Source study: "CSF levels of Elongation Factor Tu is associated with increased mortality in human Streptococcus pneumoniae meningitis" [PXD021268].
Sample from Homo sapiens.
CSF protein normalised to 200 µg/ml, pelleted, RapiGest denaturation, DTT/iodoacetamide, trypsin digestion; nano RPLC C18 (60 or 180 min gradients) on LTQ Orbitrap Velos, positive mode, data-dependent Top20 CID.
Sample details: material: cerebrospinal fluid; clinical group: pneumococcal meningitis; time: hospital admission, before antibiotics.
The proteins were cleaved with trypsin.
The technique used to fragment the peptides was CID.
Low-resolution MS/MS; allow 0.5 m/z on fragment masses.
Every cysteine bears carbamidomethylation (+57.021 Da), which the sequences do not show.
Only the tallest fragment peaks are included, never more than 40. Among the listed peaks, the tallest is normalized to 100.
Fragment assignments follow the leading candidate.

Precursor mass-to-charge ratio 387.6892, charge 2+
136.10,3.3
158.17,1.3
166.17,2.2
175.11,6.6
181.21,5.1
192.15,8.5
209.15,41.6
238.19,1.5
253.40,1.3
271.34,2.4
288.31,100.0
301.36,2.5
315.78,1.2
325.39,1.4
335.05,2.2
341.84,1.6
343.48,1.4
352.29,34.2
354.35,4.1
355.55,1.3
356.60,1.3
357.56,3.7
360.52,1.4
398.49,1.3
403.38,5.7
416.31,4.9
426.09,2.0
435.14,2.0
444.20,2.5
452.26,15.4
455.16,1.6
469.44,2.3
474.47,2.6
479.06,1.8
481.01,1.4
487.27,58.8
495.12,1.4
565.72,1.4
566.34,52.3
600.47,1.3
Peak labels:
ion	m/z
y2+	288.31
b5+	487.27
y6++	352.29
y1+	175.11
y3+	474.47
b4+	301.36
y2-NH3+	271.34
b5-H2O+	469.44
Assignment: AGGDWLR
Estimated confidence: about even
Runners-up: ACSPALR - less likely
More than one sequence is compatible with the scan.
Neutral mass: 773.364 Da